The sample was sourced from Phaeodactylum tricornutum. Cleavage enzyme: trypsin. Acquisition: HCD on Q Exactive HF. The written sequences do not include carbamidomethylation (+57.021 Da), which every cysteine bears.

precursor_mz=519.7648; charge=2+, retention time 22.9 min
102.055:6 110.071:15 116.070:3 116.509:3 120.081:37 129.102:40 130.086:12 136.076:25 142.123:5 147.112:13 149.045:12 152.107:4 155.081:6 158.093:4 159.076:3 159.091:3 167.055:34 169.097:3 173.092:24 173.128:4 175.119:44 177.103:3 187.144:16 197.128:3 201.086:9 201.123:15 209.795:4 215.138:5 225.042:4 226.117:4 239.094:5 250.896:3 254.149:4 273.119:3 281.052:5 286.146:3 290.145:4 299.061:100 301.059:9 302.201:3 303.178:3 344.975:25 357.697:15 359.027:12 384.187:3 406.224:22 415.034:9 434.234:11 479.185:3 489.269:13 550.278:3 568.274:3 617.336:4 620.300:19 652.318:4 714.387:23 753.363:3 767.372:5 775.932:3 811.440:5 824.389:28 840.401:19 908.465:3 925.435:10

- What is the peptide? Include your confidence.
  - LTGFGETSAR [99%]

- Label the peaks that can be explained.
  102.055 = imm. E; 120.081 = imm. F; 158.093 = y1-NH3+; 175.119 = y1+; 187.144 = a2+; 197.128 = b2-H2O+; 215.138 = b2+; 254.149 = b3-H2O+; 384.187 = y7++; 434.234 = y4+; 620.300 = y6+; 767.372 = y7+; 824.389 = y8+; 925.435 = y9+